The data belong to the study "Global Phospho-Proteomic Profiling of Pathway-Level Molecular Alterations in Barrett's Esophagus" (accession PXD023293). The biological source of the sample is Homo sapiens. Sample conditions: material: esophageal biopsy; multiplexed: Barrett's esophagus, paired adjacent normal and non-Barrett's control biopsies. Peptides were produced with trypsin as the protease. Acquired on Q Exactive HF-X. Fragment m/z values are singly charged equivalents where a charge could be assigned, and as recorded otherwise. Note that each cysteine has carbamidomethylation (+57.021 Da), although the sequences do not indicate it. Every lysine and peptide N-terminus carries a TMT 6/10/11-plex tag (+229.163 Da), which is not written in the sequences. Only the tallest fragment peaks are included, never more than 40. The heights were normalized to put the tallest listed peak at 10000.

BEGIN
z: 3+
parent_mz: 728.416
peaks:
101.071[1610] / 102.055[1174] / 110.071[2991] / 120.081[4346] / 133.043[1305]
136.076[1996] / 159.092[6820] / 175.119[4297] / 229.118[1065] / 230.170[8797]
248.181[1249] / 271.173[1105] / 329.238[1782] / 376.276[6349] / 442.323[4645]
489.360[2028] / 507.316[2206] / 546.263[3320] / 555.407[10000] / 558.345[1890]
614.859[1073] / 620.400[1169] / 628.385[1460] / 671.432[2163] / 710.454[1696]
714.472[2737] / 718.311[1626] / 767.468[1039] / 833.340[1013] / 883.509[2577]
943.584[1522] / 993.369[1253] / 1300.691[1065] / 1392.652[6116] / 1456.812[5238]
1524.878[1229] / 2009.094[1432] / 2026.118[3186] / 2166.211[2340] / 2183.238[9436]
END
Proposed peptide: QISLPDLSQEEPQLK
Reliability: strong, 90%
Close rivals: none found
Mods: only the fixed ones; Molecular formula: C91[13C]8H165N21[15N]2O31; Bonds covered: 6 of 14; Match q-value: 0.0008; Source protein: Mitochondrial fission regulator 1 (MTFR1, Q15390); Species: Homo sapiens; Observed mass: 2182.226 Da
Annotation: 376.276 [y1]; 489.360 [y2]; 714.472 [y4]; 558.345 [b3]; 671.432 [b4]; 883.509 [b6]; 2183.238 [precursor]; 101.071 [imm(Q)]; 102.055 [imm(E)]; 230.170 [intact tag]